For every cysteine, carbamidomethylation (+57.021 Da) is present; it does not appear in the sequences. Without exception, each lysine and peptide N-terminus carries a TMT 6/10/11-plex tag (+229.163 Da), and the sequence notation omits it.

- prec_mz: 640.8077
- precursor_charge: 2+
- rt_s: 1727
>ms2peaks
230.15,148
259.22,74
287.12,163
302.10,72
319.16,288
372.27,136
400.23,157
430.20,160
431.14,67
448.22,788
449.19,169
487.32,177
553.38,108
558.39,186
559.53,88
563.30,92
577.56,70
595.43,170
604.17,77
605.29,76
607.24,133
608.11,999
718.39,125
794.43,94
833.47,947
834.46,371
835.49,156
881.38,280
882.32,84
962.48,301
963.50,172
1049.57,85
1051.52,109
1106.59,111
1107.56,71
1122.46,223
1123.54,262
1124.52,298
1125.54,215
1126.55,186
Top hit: GISACDESGR [confident, 99%]
Modified residues: only the fixed ones
Theoretical neutral mass: 1279.6030 Da
Backbone bonds with an ion: 9 of 9
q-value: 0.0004
Source protein: fructose-bisphosphate aldolase (PCAL00307_LOCUS21554, A0A7S4A817)
Residues: 39-48
Precursor neutral mass: 1279.601 Da
Order taken from the database: none
Interpreted peaks: y3 at 319.16, y4 at 448.22, y5 at 563.30, y7 at 794.43, y8 at 881.38, b1 at 287.12, b2 at 400.23, b3 at 487.32, b4 at 558.39, b5 at 718.39, b6 at 833.47, b7 at 962.48, b8 at 1049.57, b9 at 1106.59, y3-17 at 302.10, y4-18 at 430.20, a1 at 259.22, a2 at 372.27, y4 13C at 449.19, b4 13C at 559.53, b6 13C at 834.46, y8 13C at 882.32, b7 13C at 963.50, b9 13C at 1107.56

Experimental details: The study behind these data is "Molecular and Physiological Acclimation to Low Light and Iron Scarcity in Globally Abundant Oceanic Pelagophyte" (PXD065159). Sample: Pelagomonas calceolata. Conditions of this sample: strain: CCMP1756; material: cells; medium: Aquil synthetic seawater; mixed conditions: iron replete, deplete and resupply at high and low light, day and night, plus pooled reference; fraction: 9. Enzymatic digestion was performed using trypsin. Instrument = LTQ Orbitrap Velos; fragmentation = CID. Fragment tolerance: 0.5 m/z.